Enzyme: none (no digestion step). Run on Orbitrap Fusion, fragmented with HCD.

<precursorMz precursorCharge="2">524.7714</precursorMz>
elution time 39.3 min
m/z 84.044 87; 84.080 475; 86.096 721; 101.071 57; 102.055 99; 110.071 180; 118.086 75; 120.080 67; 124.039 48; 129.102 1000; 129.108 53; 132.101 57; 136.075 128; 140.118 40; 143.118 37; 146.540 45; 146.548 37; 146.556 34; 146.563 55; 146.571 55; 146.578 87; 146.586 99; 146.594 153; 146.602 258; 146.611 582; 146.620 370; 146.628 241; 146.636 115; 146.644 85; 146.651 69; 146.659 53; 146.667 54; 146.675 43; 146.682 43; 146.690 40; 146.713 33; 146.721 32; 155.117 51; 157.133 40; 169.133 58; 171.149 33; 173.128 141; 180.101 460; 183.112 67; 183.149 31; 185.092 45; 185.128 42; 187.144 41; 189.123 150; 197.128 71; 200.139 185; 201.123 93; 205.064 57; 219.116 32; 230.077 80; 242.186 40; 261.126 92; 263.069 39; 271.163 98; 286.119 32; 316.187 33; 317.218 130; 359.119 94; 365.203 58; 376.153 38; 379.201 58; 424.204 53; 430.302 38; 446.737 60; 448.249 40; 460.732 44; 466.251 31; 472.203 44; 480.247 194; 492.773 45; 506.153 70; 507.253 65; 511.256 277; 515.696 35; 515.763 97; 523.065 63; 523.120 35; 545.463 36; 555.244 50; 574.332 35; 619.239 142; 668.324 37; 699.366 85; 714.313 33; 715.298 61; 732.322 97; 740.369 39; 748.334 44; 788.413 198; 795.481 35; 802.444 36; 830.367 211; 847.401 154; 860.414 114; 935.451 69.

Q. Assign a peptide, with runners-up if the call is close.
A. {"LM(ox)DNEIKVA": 0.99}

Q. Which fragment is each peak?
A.
84.044,immonium E-H2O
84.080,immonium K-NH3
86.096,immonium L/I
102.055,immonium E
189.123,y2
197.128,b2-CH4SO
261.126,b2
317.218,y3
359.119,DNE internal
376.153,b3
430.302,y4
472.203,DNEI internal
480.247,b8²⁺
492.773,p-CH4SO²⁺
506.153,M(ox)DNE internal
515.763,p-H2O²⁺
555.244,b5-CH4SO
619.239,b5
668.324,b6-CH4SO
714.313,b6-H2O
715.298,b6-NH3
732.322,b6
788.413,y7
860.414,b7
935.451,y8